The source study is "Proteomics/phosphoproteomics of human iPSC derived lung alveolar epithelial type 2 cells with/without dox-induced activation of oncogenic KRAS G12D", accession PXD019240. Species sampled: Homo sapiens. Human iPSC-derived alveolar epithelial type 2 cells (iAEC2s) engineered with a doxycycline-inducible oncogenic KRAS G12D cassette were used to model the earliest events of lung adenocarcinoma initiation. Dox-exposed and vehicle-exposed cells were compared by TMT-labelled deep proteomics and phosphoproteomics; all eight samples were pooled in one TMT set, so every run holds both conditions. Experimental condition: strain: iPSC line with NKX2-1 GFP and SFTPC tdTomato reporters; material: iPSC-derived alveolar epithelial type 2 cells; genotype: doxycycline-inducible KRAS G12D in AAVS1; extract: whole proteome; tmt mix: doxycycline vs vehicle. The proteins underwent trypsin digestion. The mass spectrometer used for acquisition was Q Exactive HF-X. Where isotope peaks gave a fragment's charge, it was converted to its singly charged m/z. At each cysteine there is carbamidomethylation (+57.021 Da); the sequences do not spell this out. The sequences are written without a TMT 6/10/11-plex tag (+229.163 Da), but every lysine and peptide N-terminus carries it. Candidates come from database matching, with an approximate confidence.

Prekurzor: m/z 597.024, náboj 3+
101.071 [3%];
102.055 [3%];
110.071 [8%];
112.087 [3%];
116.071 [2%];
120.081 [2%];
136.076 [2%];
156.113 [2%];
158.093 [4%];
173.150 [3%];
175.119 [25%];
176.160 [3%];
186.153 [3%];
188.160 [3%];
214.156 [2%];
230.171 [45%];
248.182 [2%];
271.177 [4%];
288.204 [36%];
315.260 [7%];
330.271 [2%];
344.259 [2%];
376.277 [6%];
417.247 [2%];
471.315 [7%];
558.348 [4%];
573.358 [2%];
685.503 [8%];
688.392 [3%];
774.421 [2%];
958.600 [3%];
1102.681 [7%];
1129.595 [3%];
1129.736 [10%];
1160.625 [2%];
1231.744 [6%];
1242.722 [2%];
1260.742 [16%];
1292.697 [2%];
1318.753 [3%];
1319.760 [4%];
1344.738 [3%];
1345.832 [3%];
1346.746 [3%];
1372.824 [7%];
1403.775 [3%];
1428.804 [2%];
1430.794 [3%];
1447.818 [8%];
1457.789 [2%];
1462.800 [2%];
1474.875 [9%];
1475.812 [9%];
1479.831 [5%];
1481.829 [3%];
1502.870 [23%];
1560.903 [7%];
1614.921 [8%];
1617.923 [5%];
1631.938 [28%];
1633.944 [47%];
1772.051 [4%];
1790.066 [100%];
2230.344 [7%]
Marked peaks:
y1+ +R: 175.119
y2+ +I: 288.204
y3+ +E: 417.247
y7+: 1102.681
y9+ +SE: 1318.753
b2+ +LQ: 471.315
b3+ +S: 558.348
b5+ +ES: 774.421
b8+ +QKL: 1372.824
y1-NH3+: 158.093
y2-NH3+: 271.177
y10-H2O+: 1428.804
b7-NH3+: 1242.722
a1+: 315.260
int SQK: 573.358
Imm-Q: 101.071
Imm-E: 102.055
Imm-R-NH3: 112.087
cleaved tag: 230.171
y9+ M+1: 1319.760
First choice: LQSESQKLEIR 99%
Modified residues: only the fixed ones; Molecular formula: C72[13C]8H139N19[15N]2O24; Calculated monoisotopic mass: 1788.0511 Da; Share of listed intensity explained: 32%; Order not fixed by the main ion series: L1-Q2, Q6-L8